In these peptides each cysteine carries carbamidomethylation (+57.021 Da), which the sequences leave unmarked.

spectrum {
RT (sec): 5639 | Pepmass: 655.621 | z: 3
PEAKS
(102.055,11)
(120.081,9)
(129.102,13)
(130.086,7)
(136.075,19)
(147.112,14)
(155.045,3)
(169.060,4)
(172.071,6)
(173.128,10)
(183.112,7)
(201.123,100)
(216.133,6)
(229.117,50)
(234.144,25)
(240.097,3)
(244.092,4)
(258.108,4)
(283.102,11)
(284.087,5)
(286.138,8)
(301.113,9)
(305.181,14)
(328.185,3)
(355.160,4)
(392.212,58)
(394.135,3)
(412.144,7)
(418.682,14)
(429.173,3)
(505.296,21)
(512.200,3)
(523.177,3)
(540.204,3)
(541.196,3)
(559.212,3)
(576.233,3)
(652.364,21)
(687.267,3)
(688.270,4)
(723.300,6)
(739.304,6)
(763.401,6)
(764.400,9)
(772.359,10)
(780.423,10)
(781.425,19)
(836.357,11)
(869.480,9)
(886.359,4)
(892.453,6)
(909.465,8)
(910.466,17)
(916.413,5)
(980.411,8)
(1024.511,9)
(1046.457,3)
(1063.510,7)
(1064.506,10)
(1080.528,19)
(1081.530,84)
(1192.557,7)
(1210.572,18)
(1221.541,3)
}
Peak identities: y1 (147.112) | y6 (739.304) | y7 (836.357) | y7^2 (418.682) | y9 (980.411) | b6 (723.300) | b7 (886.359) | y1-H2O (129.102) | y1-NH3 (130.086) | y7-CH4SO (772.359) | y9-CH4SO (916.413) | imm. E (102.055) | imm. F (120.081) | imm. Y (136.075)
Proposed sequence: IGFEEM(+15.99)YVGSPGSM(+15.99)WDK, high, 90%
Elemental formula: C87H125N19O29S2
Calculated monoisotopic mass: 1963.8332 Da
Intensity explained: 17%
Backbone bonds with an ion: 6 of 16
Neutral mass: 1963.841 Da
Residues the ladder does not order: I1-M6, G9-S10, G12-D16

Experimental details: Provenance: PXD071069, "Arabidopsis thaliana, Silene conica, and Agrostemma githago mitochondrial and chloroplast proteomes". Sample conditions: organism: Arabidopsis thaliana; strain: Col-0; material: purified chloroplasts from rosette leaves; time: about 9 weeks after sowing; medium: potting mix, short day (10 h light); extract: PreOmics iST lysis, S-trap tryptic digest. The digest was prepared with trypsin. For these measurements the instrument was Q Exactive HF and fragmentation was done by HCD.